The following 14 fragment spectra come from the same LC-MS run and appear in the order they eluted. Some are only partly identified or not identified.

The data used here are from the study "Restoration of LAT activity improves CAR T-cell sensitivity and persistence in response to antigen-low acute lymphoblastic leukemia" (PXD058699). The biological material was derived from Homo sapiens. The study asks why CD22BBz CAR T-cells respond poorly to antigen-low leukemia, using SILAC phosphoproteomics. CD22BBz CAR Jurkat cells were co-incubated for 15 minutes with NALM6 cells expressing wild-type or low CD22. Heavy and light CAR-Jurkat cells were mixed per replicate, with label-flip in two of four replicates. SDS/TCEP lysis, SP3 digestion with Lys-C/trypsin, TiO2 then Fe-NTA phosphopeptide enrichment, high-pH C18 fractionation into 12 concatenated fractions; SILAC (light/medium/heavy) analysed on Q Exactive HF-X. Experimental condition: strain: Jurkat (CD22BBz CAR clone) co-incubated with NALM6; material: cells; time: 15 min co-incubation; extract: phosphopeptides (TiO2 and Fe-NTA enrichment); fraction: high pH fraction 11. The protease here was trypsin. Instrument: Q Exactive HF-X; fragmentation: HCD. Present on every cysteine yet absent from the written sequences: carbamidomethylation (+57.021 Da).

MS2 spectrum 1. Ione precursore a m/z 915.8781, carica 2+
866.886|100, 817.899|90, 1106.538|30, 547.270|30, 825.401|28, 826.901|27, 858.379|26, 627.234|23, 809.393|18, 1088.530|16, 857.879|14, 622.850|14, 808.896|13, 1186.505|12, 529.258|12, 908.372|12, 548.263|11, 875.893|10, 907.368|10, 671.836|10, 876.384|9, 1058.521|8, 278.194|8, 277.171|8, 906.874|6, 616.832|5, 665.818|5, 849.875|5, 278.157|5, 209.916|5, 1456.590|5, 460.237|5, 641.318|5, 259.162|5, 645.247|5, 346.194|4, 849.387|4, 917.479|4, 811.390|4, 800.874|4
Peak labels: 641.32 = y(5)+, 825.40 = y(7)+ +PS, 1186.51 = y(10)+ +PPS[Phospho], 277.17 = b(2)+ +R[Label:13C(6)]N, 645.25 = b(5)+ +S[Phospho]NS, 1088.53 = y(10)-H3PO4+, 259.16 = b(2)-H2O+, 346.19 = b(3)-H3PO4+, 460.24 = b(4)-H3PO4+, 547.27 = b(5)-H3PO4+, 627.23 = b(5)-H2O+, 908.37 = b(8)-H3PO4+, 866.89 = prec-H3PO4++, 906.87 = prec-H2O++, 907.37 = prec-NH3++
Best hit: R[Label:13C(6)]NS[Phospho]NSPPS[Phospho]PSSMNQR[Label:13C(6)] (confidence 0.75) or R[Label:13C(6)]NSNS[Phospho]PPS[Phospho]PSSMNQR[Label:13C(6)] (confidence 0.15)
Precursor neutral mass: 1829.742 Da

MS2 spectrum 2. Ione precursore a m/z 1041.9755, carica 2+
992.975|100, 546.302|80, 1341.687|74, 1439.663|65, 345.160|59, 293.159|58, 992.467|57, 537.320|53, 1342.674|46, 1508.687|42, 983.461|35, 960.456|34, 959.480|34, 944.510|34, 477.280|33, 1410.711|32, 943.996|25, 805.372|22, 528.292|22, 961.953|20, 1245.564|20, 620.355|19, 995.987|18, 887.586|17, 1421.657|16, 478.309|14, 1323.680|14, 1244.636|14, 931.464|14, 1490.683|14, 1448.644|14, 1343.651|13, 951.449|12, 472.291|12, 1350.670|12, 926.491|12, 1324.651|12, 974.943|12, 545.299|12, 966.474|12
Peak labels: 537.32 = y(5)+, 1245.56 = y(11)+, 1439.66 = y(13)+ +PP, 345.16 = b(3)+ +IAC, 477.28 = b(4)+ +K[Label:2H(4)], 620.36 = y(6)-H3PO4+, 1244.64 = y(12)-H3PO4+, 1341.69 = y(13)-H3PO4+, 1421.66 = y(13)-H2O+, 1508.69 = y(14)-H3PO4+, 546.30 = b(5)-H3PO4+, 1448.64 = b(13)-H3PO4+, 992.98 = prec-H3PO4++, 293.16 = CK[Label:2H(4)] internal
Best hit: IACK[Label:2H(4)]S[Phospho]PPPESVDT[Phospho]PTSTK[Label:2H(4)] (confidence 0.85)
Elemental formula: C81H129[2H]8N21O36P2S
Precursor neutral mass: 2081.936 Da

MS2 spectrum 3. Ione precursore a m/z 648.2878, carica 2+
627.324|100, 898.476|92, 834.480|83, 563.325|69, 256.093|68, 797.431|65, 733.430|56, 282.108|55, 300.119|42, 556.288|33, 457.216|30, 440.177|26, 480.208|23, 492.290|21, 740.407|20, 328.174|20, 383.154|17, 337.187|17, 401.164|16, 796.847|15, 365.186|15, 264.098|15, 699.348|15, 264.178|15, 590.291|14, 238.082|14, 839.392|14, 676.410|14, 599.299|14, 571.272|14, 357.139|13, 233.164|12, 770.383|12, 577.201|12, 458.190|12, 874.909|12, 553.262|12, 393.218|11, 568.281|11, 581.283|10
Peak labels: 328.17 = y(2)+ +M[Oxidation]R[Label:13C(6)], 457.22 = y(3)+ +E, 556.29 = y(4)+ +V, 627.32 = y(5)+ +A, 740.41 = y(6)+ +I, 797.43 = y(7)+ +G, 898.48 = y(8)+ +T, 264.18 = y(2)-CH4SO+, 393.22 = y(3)-CH4SO+, 492.29 = y(4)-CH4SO+, 563.33 = y(5)-CH4SO+, 676.41 = y(6)-CH4SO+, 733.43 = y(7)-CH4SO+, 834.48 = y(8)-CH4SO+, 300.12 = b(3)-H3PO4+, 401.16 = b(4)-H3PO4+, 458.19 = b(5)-H3PO4+, 571.27 = b(6)-H3PO4+, 599.30 = prec-H3PO4++
Best hit: S[Phospho]TETGIAVEM[Oxidation]R[Label:13C(6)] (confidence 0.55) or ST[Phospho]ETGIAVEM[Oxidation]R[Label:13C(6)] (confidence 0.40)
Precursor neutral mass: 1294.561 Da

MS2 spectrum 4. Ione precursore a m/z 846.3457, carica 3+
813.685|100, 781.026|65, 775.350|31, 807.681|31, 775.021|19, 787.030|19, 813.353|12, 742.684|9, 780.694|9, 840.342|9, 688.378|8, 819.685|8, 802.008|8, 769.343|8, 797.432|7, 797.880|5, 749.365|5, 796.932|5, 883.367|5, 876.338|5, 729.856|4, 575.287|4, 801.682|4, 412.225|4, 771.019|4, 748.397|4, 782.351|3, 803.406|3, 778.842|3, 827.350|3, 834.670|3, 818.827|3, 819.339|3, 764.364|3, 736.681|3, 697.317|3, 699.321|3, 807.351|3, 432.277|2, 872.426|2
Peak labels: 412.23 = y(4)+, 575.29 = y(5)+ +Y, 688.38 = y(6)+ +L, 803.41 = y(7)+ +D, 697.32 = y(12)++, 778.84 = y(13)++ +Y, 699.32 = b(7)+, 872.43 = y(8)-H3PO4+, 729.86 = y(13)-H3PO4++, 813.35 = y(14)-H3PO4++, 883.37 = b(9)-H3PO4+, 818.83 = b(15)-H3PO4++, 876.34 = b(16)-H3PO4++, 813.69 = prec-H3PO4+++, 840.34 = prec-H2O+++
Best hit: DGYGGSR[Label:13C(6)]DS[Phospho]YSSSR[Label:13C(6)]S[Phospho]DLYSSGR[Label:13C(6)] (confidence 0.30) or DGYGGSR[Label:13C(6)]DS[Phospho]YSSS[Phospho]R[Label:13C(6)]SDLYSSGR[Label:13C(6)] (confidence 0.20) or DGYGGSR[Label:13C(6)]DS[Phospho]YS[Phospho]SSR[Label:13C(6)]SDLYSSGR[Label:13C(6)] (confidence 0.20) or DGYGGSR[Label:13C(6)]DS[Phospho]YSS[Phospho]SR[Label:13C(6)]SDLYSSGR[Label:13C(6)] (confidence 0.15)
Precursor neutral mass: 2536.015 Da

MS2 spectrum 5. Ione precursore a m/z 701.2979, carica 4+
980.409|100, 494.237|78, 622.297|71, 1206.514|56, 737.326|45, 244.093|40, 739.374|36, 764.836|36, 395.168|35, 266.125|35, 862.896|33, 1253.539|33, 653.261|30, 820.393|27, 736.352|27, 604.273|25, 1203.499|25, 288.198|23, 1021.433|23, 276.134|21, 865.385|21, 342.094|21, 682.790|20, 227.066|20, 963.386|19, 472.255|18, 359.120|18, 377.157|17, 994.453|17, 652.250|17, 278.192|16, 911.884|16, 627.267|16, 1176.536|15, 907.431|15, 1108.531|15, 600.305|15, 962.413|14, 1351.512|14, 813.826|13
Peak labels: 288.20 = y(2)+ +HK[Label:2H(4)], 1351.51 = y(12)+, 813.83 = y(14)++ +FQ, 911.88 = y(16)++ +PV, 266.13 = b(2)+ +HQ, 395.17 = b(3)+ +E, 494.24 = b(4)+ +V, 622.30 = b(5)+ +Q, 737.33 = b(6)+ +D, 865.39 = b(7)+ +Q, 980.41 = b(8)+ +D, 1176.54 = b(10)+ +PV, 600.31 = y(5)-H3PO4+, 820.39 = y(7)-H3PO4+, 907.43 = y(8)-H3PO4+, 994.45 = y(9)-H3PO4+, 1253.54 = y(12)-H3PO4+, 627.27 = y(12)-H3PO4++, 764.84 = y(14)-H3PO4++, 862.90 = y(16)-H3PO4++, 377.16 = b(3)-H2O+, 963.39 = b(8)-NH3+, 244.09 = QD internal, 276.13 = FQ internal, 359.12 = DQD internal, 472.26 = PVFQ internal
Best hit: HQEVQDQDPVFQGSDSSGYQS[Phospho]DHK[Label:2H(4)] (confidence 0.98)
Elemental formula: C113H161[2H]4N34O48P
Precursor neutral mass: 2801.162 Da

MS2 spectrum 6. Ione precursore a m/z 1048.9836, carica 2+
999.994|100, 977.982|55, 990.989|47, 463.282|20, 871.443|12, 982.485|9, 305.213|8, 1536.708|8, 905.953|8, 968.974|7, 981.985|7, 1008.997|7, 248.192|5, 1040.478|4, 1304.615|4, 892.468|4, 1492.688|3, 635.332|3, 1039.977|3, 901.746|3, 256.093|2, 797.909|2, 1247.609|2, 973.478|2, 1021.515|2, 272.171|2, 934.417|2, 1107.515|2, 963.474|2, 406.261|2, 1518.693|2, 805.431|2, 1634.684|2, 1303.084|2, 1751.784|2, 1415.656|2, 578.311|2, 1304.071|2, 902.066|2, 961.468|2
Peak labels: 248.19 = y(2)+ +PK[Label:2H(4)], 305.21 = y(3)+ +G, 406.26 = y(4)+ +T, 463.28 = y(5)+ +G, 578.31 = y(6)+ +D, 635.33 = y(7)+ +G, 805.43 = y(9)+ +GL, 892.47 = y(10)+ +S, 1021.52 = y(11)+ +E, 1247.61 = y(13)+ +PE, 797.91 = y(16)++ +R[Label:13C(6)]QG, 871.44 = y(17)++ +F, 1634.68 = b(15)+, 1415.66 = y(15)-NH3+, 905.95 = y(18)-H3PO4++, 1107.52 = b(10)-H3PO4+, 1536.71 = b(15)-H3PO4+, 1751.78 = b(18)-H3PO4+, 999.99 = prec-H3PO4++, 1039.98 = prec-H2O++, 1040.48 = prec-NH3++
Best hit: STS[Phospho]FR[Label:13C(6)]QGPEESGLGDGTGPK[Label:2H(4)] (confidence 0.85) or S[Phospho]TSFR[Label:13C(6)]QGPEESGLGDGTGPK[Label:2H(4)] (confidence 0.10)
Elemental formula: C77[13C]6H128[2H]4N25O36P
Precursor neutral mass: 2095.953 Da

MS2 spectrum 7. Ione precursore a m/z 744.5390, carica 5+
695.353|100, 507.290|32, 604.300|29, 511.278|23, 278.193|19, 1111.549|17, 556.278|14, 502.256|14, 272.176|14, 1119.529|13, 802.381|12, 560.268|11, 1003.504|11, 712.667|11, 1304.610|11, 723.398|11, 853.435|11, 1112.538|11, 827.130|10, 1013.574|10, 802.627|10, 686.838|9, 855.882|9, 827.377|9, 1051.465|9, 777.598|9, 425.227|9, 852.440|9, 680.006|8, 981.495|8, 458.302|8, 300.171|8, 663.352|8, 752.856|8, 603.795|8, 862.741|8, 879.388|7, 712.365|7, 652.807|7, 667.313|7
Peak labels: none
Best hit: none found
Precursor neutral mass: 3717.659 Da

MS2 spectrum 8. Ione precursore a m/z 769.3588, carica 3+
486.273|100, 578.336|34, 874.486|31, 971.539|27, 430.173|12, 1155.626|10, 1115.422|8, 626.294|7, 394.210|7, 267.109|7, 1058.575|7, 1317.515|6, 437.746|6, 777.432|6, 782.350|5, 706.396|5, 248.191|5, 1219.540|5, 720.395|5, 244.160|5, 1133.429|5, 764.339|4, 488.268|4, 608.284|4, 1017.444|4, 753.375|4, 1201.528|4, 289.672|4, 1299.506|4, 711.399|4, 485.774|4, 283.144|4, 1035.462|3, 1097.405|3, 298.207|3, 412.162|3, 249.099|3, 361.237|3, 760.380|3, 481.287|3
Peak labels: 481.29 = y(5)+, 578.34 = y(6)+ +P, 289.67 = y(6)++, 706.40 = y(7)+ +Q, 777.43 = y(8)+ +A, 874.49 = y(9)+ +P, 437.75 = y(9)++, 971.54 = y(10)+ +P, 486.27 = y(10)++, 1058.58 = y(11)+ +S, 1155.63 = y(12)+ +P, 267.11 = b(2)+ +EH, 430.17 = b(3)+ +Y, 626.29 = b(5)+ +PV, 249.10 = b(2)-H2O+, 412.16 = b(3)-H2O+, 608.28 = b(5)-H2O+, 782.35 = b(7)-H3PO4+, 1133.43 = b(10)-H2O+, 1317.52 = b(12)-H2O+, 394.21 = PPAQ internal
Best hit: EHYPVSS[Phospho]PSSPSPPAQPGGVSR[Label:13C(6)] (confidence 0.55) or EHYPVS[Phospho]SPSSPSPPAQPGGVSR[Label:13C(6)] (confidence 0.20) or EHYPVSSPSS[Phospho]PSPPAQPGGVSR[Label:13C(6)] (confidence 0.15) or EHYPVSSPS[Phospho]SPSPPAQPGGVSR[Label:13C(6)] (confidence 0.05)
Precursor neutral mass: 2305.055 Da

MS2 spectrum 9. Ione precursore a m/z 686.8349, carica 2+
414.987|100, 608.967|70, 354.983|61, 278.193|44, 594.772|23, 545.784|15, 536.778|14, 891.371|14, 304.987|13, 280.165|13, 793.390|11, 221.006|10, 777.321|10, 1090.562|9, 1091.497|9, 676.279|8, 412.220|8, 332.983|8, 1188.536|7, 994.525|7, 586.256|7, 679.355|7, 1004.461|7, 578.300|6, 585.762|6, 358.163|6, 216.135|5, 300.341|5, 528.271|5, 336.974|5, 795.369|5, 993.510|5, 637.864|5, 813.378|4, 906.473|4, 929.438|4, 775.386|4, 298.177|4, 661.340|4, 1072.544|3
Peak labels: 278.19 = y(2)+ +PR[Label:13C(6)], 676.28 = y(6)+, 777.32 = y(7)+ +T, 891.37 = y(8)+ +N, 1004.46 = y(9)+ +L, 1091.50 = y(10)+ +S, 1188.54 = y(11)+ +P, 594.77 = y(11)++, 578.30 = y(6)-H3PO4+, 679.36 = y(7)-H3PO4+, 793.39 = y(8)-H3PO4+, 906.47 = y(9)-H3PO4+, 993.51 = y(10)-H3PO4+, 1090.56 = y(11)-H3PO4+, 545.78 = y(11)-H3PO4++, 585.76 = y(11)-H2O++, 586.26 = y(11)-NH3++, 280.17 = LPS-H2O internal, 298.18 = LPS internal, 412.22 = PSLN internal
Best hit: ALPSLNTGSSS[Phospho]PR[Label:13C(6)] (confidence 0.85) or ALPSLNTGS[Phospho]SSPR[Label:13C(6)] (confidence 0.05) or ALPSLNTGSS[Phospho]SPR[Label:13C(6)] (confidence 0.05)
Elemental formula: C47[13C]6H92N17O23P
Precursor neutral mass: 1371.655 Da

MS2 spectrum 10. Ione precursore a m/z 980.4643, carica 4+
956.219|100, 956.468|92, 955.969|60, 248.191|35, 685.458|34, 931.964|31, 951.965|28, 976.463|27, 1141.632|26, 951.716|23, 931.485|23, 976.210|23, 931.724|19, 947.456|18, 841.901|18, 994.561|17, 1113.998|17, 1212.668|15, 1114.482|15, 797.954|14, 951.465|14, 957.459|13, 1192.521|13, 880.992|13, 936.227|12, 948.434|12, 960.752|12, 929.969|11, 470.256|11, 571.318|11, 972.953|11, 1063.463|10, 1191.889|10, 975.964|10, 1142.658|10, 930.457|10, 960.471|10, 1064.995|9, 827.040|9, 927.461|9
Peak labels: 248.19 = y(2)+ +PK[Label:2H(4)], 685.46 = y(6)+, 994.56 = y(9)+ +GDH, 1141.63 = y(10)+ +F, 571.32 = y(10)++, 1212.67 = y(11)+ +A, 797.95 = y(15)++, 929.97 = y(17)++ +PS[Phospho], 1063.46 = b(10)+, 841.90 = b(16)++, 947.46 = b(18)++ +PN, 880.99 = y(17)-H3PO4++, 1114.00 = b(21)-H3PO4++, 955.97 = prec-H3PO4++++, 975.96 = prec-H2O++++, 976.21 = prec-NH3++++, 956.22 = prec-H3PO4++++ iso1, 956.47 = prec-H3PO4++++ iso2, 976.46 = prec-NH3++++ iso1
Best hit: SPQNSHSHSTPSSSVR[Label:13C(6)]PNS[Phospho]PS[Phospho]PTALAFGDHPIVQPK[Label:2H(4)] (confidence 0.80)
Precursor neutral mass: 3917.828 Da

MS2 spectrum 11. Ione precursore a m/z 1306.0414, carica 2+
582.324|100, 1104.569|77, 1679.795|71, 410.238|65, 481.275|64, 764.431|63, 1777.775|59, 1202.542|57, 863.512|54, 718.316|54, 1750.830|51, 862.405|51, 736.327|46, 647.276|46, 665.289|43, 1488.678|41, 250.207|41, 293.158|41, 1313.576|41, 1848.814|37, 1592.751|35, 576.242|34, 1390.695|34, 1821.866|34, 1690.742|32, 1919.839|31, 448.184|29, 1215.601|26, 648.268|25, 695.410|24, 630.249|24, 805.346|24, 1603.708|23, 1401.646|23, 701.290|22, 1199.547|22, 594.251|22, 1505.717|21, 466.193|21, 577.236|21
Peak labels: 250.21 = y(2)+ +K[Label:2H(4)]V, 410.24 = y(3)+ +C, 481.28 = y(4)+ +A, 582.32 = y(5)+ +T, 695.41 = y(6)+ +L, 862.41 = y(7)+ +S[Phospho], 466.19 = b(5)+, 594.25 = b(6)+ +Q, 665.29 = b(7)+ +A, 736.33 = b(8)+ +A, 764.43 = y(7)-H3PO4+, 1202.54 = y(11)-H3PO4+, 1401.65 = y(13)-H3PO4+, 1488.68 = y(14)-H3PO4+, 1603.71 = y(15)-H3PO4+, 1690.74 = y(16)-H3PO4+, 1777.78 = y(17)-H3PO4+, 1848.81 = y(18)-H3PO4+, 1919.84 = y(19)-H3PO4+, 448.18 = b(5)-H2O+, 576.24 = b(6)-H2O+, 647.28 = b(7)-H2O+, 648.27 = b(7)-NH3+, 718.32 = b(8)-H2O+, 805.35 = b(9)-H2O+, 293.16 = CK[Label:2H(4)] internal
Best hit: GGSYTQAASSDSAQGS[Phospho]DVS[Phospho]LTACK[Label:2H(4)]V (confidence 0.99)
Elemental formula: C98H157[2H]4N29O48P2S
Precursor neutral mass: 2610.068 Da

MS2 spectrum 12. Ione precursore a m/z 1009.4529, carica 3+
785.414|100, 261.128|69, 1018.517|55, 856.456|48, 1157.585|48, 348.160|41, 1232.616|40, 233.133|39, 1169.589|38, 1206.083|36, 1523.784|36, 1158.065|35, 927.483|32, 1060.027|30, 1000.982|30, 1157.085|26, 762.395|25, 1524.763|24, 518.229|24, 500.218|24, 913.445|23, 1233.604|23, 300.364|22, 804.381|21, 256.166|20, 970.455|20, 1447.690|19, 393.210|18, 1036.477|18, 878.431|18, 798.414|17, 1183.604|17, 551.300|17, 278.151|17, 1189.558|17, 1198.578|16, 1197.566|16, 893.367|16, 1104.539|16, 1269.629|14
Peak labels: 551.30 = y(4)+, 785.41 = y(6)+ +PH, 393.21 = y(6)++, 856.46 = y(7)+ +A, 927.48 = y(8)+ +A, 1169.59 = y(10)+ +NQ, 1523.78 = y(14)+, 762.40 = y(14)++, 913.45 = y(17)++ +ACA, 1018.52 = y(19)++ +PI, 1206.08 = y(22)++ +PPT[Phospho], 261.13 = b(2)+ +M[Oxidation]L, 348.16 = b(3)+ +S, 1060.03 = y(20)-H3PO4++, 1157.09 = y(22)-H3PO4++, 1197.57 = y(22)-NH3++, 518.23 = b(5)-H3PO4+, 233.13 = a(2)+, 1157.59 = y(22)-H3PO4++ iso1
Best hit: M[Oxidation]LSST[Phospho]PPT[Phospho]PIACAPSAVNQAAPHQQNR[Label:13C(6)] (confidence 0.65) or M[Oxidation]LSS[Phospho]TPPT[Phospho]PIACAPSAVNQAAPHQQNR[Label:13C(6)] (confidence 0.15) or M[Oxidation]LS[Phospho]STPPT[Phospho]PIACAPSAVNQAAPHQQNR[Label:13C(6)] (confidence 0.10)
Precursor neutral mass: 3025.337 Da

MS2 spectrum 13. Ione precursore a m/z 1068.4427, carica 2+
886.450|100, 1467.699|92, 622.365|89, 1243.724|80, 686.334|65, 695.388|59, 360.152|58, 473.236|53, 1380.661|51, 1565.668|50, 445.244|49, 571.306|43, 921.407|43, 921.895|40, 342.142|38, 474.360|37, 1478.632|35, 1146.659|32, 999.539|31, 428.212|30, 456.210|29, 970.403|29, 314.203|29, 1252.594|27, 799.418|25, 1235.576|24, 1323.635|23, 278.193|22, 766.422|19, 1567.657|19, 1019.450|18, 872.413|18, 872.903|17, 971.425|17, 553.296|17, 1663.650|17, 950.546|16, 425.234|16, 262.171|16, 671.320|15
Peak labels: 314.20 = y(2)+ +YK[Label:2H(4)], 571.31 = y(4)+ +EQ, 686.33 = y(5)+ +D, 799.42 = y(6)+ +L, 886.45 = y(7)+ +S, 999.54 = y(8)+ +I, 1663.65 = y(14)+, 360.15 = b(4)+, 473.24 = b(5)+ +I, 425.23 = y(3)-NH3+, 553.30 = y(4)-H2O+, 1478.63 = y(13)-H3PO4+, 1565.67 = y(14)-H3PO4+, 342.14 = b(4)-H2O+, 456.21 = b(5)-NH3+, 445.24 = a(5)+, 1019.45 = prec-H3PO4++
Best hit: TGSNISGAS[Phospho]S[Phospho]DISLDEQYK[Label:2H(4)] (confidence 0.85) or TGSNIS[Phospho]GAS[Phospho]SDISLDEQYK[Label:2H(4)] (confidence 0.10)
Elemental formula: C81H128[2H]4N22O41P2
Precursor neutral mass: 2134.871 Da

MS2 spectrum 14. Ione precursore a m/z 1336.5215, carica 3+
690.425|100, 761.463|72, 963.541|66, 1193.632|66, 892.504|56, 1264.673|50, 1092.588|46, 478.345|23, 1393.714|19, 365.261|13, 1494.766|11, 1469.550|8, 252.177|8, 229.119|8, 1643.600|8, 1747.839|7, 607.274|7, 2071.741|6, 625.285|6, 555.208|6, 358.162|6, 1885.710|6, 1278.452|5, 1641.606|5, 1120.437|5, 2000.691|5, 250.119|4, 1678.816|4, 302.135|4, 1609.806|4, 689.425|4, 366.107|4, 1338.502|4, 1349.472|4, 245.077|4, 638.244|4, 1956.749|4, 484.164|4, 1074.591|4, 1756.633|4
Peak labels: 252.18 = y(2)+ +AR[Label:13C(6)], 365.26 = y(3)+ +L, 478.35 = y(4)+ +I, 690.43 = y(6)+ +PD, 761.46 = y(7)+ +A, 892.50 = y(8)+ +M, 963.54 = y(9)+ +A, 1092.59 = y(10)+ +E, 1193.63 = y(11)+ +T, 1264.67 = y(12)+ +A, 1393.71 = y(13)+ +E, 1494.77 = y(14)+ +T, 229.12 = b(2)+ +ID, 358.16 = b(3)+ +E, 1120.44 = b(9)+, 1338.50 = b(11)+ +SM, 1469.55 = b(12)+ +M, 1641.61 = b(14)+ +GD, 1756.63 = b(15)+ +D, 2000.69 = b(17)+ +ED, 2071.74 = b(18)+ +A, 1678.82 = y(16)-H3PO4+, 625.29 = b(6)-H2O+, 245.08 = DE internal, 302.14 = TEA internal
Best hit: IDEPSTPY[Phospho]HSMMGDDEDACS[Phospho]DTEATEAMAPDILAR[Label:13C(6)] (confidence 0.80) or IDEPST[Phospho]PYHSMMGDDEDACS[Phospho]DTEATEAMAPDILAR[Label:13C(6)] (confidence 0.10) or IDEPS[Phospho]TPYHSMMGDDEDACS[Phospho]DTEATEAMAPDILAR[Label:13C(6)] (confidence 0.05)
Precursor neutral mass: 4006.543 Da